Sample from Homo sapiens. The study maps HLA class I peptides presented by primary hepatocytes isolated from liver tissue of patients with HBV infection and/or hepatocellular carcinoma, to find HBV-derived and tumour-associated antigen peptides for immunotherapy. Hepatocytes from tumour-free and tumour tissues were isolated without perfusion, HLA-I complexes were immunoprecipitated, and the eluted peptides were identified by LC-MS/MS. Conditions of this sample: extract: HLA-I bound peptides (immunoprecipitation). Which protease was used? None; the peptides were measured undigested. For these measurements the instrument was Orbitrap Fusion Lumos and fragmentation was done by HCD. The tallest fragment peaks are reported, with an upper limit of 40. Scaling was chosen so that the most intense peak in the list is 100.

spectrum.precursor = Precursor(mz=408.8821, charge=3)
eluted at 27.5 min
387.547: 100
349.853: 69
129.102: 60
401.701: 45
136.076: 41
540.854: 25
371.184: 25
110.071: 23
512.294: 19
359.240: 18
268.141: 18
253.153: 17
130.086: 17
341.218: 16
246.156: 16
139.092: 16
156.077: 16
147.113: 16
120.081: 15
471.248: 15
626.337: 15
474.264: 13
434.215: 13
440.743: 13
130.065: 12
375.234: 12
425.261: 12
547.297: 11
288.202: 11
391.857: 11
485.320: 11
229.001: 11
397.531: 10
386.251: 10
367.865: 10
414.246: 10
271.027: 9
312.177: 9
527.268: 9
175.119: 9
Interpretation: QRWQNSLRH, probability 75%; or QRWQNSIRH, probability 25%
Marked peaks, taking the likeliest candidate: immonium H at 110.071; y1 at 156.077; b2-NH3 at 268.141; y2 at 312.177; y3 at 425.261; b3 at 471.248; y4 at 512.294; y5 at 626.337